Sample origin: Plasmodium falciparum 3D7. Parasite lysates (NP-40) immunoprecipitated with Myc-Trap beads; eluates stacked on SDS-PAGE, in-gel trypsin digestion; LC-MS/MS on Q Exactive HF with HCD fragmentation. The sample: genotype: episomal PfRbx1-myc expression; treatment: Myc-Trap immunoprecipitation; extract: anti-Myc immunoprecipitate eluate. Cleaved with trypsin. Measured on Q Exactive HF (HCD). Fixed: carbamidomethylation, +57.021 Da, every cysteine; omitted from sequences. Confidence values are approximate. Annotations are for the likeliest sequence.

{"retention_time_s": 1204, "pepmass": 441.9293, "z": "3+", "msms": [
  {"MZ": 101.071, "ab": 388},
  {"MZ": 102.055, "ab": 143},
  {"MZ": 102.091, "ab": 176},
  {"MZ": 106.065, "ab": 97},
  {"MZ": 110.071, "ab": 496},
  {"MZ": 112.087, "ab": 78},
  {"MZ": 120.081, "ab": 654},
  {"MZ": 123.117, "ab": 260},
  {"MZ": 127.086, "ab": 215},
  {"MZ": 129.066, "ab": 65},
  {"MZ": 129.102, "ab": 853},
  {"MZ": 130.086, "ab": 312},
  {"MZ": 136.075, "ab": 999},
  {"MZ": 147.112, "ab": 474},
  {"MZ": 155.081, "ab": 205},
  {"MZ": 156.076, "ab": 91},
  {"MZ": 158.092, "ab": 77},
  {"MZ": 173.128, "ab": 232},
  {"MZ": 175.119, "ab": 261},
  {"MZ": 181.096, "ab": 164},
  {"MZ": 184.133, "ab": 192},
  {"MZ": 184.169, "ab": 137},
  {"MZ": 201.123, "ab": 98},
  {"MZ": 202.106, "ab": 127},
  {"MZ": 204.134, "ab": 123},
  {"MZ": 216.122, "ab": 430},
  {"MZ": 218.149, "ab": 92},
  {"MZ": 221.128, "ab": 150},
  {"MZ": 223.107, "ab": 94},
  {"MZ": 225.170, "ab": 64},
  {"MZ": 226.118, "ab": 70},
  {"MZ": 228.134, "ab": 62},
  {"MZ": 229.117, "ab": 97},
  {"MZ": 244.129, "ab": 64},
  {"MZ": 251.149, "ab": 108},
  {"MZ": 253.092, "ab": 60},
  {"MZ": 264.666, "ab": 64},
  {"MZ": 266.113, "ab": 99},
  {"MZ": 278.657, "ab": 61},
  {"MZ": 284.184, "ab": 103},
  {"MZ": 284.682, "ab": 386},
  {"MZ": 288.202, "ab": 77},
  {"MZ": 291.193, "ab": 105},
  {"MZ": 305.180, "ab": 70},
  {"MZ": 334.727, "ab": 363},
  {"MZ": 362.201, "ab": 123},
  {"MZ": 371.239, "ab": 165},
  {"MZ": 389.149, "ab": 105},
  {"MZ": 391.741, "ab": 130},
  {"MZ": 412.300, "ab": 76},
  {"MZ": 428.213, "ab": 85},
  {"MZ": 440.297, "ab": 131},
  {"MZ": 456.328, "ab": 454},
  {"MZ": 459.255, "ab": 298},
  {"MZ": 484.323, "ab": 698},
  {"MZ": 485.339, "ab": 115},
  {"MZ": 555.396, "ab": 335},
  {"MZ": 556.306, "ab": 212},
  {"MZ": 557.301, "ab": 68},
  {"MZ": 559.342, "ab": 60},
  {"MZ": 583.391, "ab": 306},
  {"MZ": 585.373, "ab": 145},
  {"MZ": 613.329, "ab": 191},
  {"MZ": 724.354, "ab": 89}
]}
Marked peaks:
ion	m/z
y1 +K	147.11
y2 +G	204.13
y3 +T	305.18
y4 +G	362.20
y5 +P	459.26
y6 +P	556.31
y6++	278.66
y7 +G	613.33
b3 +RLT	371.24
b4 +L	484.32
b5 +V	583.39
y1-H2O	129.10
y1-NH3	130.09
y5-H2O++	221.13
y8-NH3	724.35
b2-NH3++	127.09
a4	456.33
a5	555.40
immonium Q	101.07
immonium R-NH3	112.09
Rank 1: RLTLVQGPPGTGK, 0.99
Formula: C58H102N18O17
Precursor error: -0.7 ppm
Bonds covered: 10 of 12
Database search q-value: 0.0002
From protein: Erythrocyte membrane-associated antigen (PF3D7_0703500, Q8IC35)
Position in protein: 1808-1820
Precursor neutral mass: 1322.766 Da
Residues whose order the peaks leave open: R1-T3